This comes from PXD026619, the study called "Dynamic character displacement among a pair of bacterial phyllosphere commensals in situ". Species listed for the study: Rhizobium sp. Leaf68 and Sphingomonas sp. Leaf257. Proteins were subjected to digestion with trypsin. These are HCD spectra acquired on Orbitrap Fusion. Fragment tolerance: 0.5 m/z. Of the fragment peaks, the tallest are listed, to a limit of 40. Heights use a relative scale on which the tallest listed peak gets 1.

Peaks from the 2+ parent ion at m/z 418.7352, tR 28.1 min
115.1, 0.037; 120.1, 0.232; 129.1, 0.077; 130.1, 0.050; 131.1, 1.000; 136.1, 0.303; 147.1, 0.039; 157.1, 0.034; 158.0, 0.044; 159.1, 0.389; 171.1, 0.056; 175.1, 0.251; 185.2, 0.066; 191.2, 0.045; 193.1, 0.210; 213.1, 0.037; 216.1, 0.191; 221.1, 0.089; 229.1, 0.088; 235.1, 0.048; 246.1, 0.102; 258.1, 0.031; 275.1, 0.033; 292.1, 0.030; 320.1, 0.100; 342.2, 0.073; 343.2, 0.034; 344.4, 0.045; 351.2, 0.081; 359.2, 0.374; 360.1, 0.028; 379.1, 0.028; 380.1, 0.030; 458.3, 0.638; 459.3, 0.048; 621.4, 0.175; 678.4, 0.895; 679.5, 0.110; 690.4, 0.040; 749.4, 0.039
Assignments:
131.1  a2
678.4  y6
458.3  b5
159.1  b2
359.2  b4
175.1  y1
120.1  Imm-F
679.5  y6 iso1
342.2  b4-NH3
459.3  b5 iso1
158.0  y1-NH3
749.4  y7
157.1  y1-H2O
379.1  y3
360.1  b4 iso1
Candidate peptides: {"SALSVFGR": "strong, 90%"}
PTMs: none | Theoretical neutral mass: 835.4552 Da | Bond coverage: 5 of 7 | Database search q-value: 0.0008 | From protein: RepB family plasmid replication initiator protein (GR257_34825, A0A7K3VTJ0) | Location: 461-468 | Precursor neutral mass: 835.456 Da | Order taken from the database: L3-S4, F6-G7